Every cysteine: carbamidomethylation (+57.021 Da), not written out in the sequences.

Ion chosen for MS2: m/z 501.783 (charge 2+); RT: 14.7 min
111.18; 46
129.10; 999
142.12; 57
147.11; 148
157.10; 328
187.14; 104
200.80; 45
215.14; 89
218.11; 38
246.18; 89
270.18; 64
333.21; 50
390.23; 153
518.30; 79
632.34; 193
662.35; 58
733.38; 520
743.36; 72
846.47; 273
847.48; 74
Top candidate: GVLTNQGSVK
Confidence: 0.99
Not ruled out: -
Calculated mass: 1001.5506 Da
Cleavages seen: 8 of 9
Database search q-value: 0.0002
Taxon: Salmo salar
Observed mass: 1001.551 Da
Residues the ladder does not order: G1-V2
Fragment matches:
  129.10 a2
  147.11 y1
  157.10 b2
  187.14 LT-CO internal
  215.14 LT internal
  246.18 y2
  270.18 b3
  333.21 y3
  390.23 y4
  518.30 y5
  632.34 y6
  733.38 y7
  846.47 y8

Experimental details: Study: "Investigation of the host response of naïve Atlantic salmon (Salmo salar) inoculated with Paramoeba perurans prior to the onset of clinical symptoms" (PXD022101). The sample comes from Salmo salar. The sample: material: blood serum. The enzyme used for digestion was trypsin. Note that the data were acquired on Q Exactive with HCD fragmentation.